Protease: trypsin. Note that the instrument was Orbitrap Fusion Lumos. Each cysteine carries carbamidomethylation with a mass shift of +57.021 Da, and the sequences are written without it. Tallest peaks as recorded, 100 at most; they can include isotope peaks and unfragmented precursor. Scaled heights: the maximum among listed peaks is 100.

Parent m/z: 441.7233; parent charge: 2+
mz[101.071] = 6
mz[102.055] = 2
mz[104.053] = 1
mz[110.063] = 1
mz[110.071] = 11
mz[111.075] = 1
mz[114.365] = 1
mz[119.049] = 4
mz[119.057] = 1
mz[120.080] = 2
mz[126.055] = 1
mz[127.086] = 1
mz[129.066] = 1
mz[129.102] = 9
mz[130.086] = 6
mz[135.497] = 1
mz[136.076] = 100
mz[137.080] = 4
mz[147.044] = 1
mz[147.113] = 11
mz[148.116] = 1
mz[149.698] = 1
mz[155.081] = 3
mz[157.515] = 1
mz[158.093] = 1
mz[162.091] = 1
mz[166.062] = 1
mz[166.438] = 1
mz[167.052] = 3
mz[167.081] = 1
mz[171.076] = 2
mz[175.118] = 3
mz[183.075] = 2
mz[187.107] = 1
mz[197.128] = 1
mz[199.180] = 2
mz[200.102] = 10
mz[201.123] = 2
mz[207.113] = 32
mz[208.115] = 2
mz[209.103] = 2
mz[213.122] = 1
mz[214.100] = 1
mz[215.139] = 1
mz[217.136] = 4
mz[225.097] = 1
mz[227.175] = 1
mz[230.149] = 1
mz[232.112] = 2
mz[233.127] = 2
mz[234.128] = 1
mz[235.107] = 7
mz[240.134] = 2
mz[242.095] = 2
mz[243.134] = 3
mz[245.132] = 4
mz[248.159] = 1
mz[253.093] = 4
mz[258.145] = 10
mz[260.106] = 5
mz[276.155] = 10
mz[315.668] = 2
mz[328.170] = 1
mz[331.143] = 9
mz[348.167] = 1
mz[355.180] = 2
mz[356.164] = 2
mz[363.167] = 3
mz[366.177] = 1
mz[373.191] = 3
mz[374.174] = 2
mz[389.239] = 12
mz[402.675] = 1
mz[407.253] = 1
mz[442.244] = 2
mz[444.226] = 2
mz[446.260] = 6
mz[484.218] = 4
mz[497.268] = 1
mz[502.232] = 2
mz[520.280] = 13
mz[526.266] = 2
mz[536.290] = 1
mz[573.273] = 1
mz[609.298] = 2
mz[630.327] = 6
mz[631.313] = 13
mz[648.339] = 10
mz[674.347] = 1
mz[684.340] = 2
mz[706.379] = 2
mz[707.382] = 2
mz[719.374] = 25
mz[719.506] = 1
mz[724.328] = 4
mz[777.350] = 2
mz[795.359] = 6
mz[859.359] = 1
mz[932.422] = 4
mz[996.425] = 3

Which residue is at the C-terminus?
It is lysine (K).

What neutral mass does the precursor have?
881.432 Da, i.e. (m/z − 1.00728) × 2.

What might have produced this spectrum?
1) YAQMLEK - confident

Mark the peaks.
y1 = 147.113, y2 = 276.155, y3 = 389.239, y4 = 520.280, y5 = 648.339, y6 = 719.374, b2 = 235.107, b3 = 363.167, y1-H2O = 129.102, y1-NH3 = 130.086, y2-H2O = 258.145, y5-H2O = 630.327, y5-NH3 = 631.313, y5-H2O++ = 315.668, a2 = 207.113, int AQ = 200.102, int LE-CO = 215.139, int ML-CO = 217.136, int QM-CO = 232.112, int LE = 243.134, int ML = 245.132, int QM = 260.106, int AQM = 331.143, int MLE-H2O = 356.164, int QML = 373.191, int MLE = 374.174, int AQML = 444.226, int QMLE = 502.232, Imm-Q = 101.071, Imm-E = 102.055, Imm-M = 104.053, Imm-Y = 136.076, Imm-Y isotope = 137.080, y1 isotope = 148.116, a2 isotope = 208.115

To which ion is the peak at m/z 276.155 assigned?
The peak at m/z 276.155 belongs to y2, i.e. the last 2 residues (EK), charge 1+.

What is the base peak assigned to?
At m/z 136.076: Imm-Y, corresponding to the immonium ion of tyrosine.